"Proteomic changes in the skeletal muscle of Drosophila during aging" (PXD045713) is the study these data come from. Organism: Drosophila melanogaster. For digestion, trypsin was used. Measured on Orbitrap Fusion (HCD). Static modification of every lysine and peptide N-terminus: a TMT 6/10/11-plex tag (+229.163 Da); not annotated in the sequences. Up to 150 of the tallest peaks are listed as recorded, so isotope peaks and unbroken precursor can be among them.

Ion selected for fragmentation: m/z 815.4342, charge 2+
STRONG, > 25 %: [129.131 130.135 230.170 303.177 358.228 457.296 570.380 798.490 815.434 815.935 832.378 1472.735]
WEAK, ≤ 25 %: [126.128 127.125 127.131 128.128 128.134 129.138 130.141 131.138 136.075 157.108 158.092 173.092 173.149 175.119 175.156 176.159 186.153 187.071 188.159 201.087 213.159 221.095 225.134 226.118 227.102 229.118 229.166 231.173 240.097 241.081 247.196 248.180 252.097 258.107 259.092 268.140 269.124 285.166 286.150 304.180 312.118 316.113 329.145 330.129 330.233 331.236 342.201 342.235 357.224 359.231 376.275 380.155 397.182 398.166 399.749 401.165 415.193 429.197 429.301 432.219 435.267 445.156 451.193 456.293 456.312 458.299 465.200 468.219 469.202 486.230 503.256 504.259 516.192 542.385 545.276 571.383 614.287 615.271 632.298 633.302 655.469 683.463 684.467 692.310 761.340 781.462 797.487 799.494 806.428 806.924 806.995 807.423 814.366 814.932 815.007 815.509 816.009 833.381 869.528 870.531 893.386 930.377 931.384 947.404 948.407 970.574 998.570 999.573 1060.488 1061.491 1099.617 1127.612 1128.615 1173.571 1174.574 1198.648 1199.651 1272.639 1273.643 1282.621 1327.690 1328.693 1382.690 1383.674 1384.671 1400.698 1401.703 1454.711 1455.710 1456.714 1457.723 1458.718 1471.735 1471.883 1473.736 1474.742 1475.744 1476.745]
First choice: QVLIDAEEAEQR [very strong]
PTMs: only the fixed ones
Monoisotopic mass: 1628.8573 Da
Precursor mass error: -2.1 ppm
Share of listed intensity explained: 83%
Residues whose order the peaks leave open: none
Matched peaks: 126.128 reporter ion | 127.125 reporter ion | 127.131 reporter ion | 128.128 reporter ion | 128.134 reporter ion | 129.131 reporter ion | 129.138 reporter ion | 130.135 reporter ion | 130.141 reporter ion | 131.138 reporter ion | 157.108 y1-H2O | 158.092 y1-NH3 | 173.092 internal AE-CO | 175.119 y1 | 187.071 internal DA | 201.087 internal AE | 213.159 internal VL | 229.118 internal ID | 230.170 cleaved tag | 231.173 cleaved tag iso1 | 240.097 internal EQ-H2O | 241.081 internal EE-H2O | 258.107 internal EQ | 259.092 internal EE | 285.166 y2-H2O | 286.150 y2-NH3 | 303.177 y2 | 304.180 y2 iso1 | 312.118 internal AEE-H2O | 316.113 internal DAE | 329.145 internal AEQ | 330.129 internal AEE | 330.233 a1 | 331.236 a1 iso1 | 342.201 internal LID | 358.228 b1 | 359.231 b1 iso1 | 401.165 internal AEEA | 415.193 y3-NH3 | 429.197 internal IDAE | 429.301 a2 | 432.219 y3 | 445.156 internal DAEE | 457.296 b2 | 458.299 b2 iso1 | 465.200 y8-H2O^2 | 486.230 y4-NH3 | 503.256 y4 | 504.259 y4 iso1 | 542.385 a3 | 570.380 b3 | 571.383 b3 iso1 | 614.287 y5-H2O | 615.271 y5-NH3 | 632.298 y5 | 633.302 y5 iso1 | 655.469 a4 | 683.463 b4 | 684.467 b4 iso1 | 761.340 y6 | 781.462 b5-NH3 | 798.490 b5 | 799.494 b5 iso1 | 806.428 precursor-H2O^2 | 806.924 precursor-NH3^2 | 807.423 precursor-NH3^2 iso1 | 815.434 precursor^2 | 815.935 precursor^2 iso1 | 832.378 y7 | 833.381 y7 iso1 | 869.528 b6 | 870.531 b6 iso1 | 930.377 y8-NH3 | 931.384 y8-NH3 iso1 | 947.404 y8 | 948.407 y8 iso1 | 970.574 a7 | 998.570 b7 | 999.573 b7 iso1 | 1060.488 y9 | 1061.491 y9 iso1 | 1099.617 a8 | 1127.612 b8 | 1128.615 b8 iso1 | 1173.571 y10 | 1174.574 y10 iso1 | 1198.648 b9 | 1199.651 b9 iso1 | 1272.639 y11 | 1273.643 y11 iso1 | 1327.690 b10 | 1328.693 b10 iso1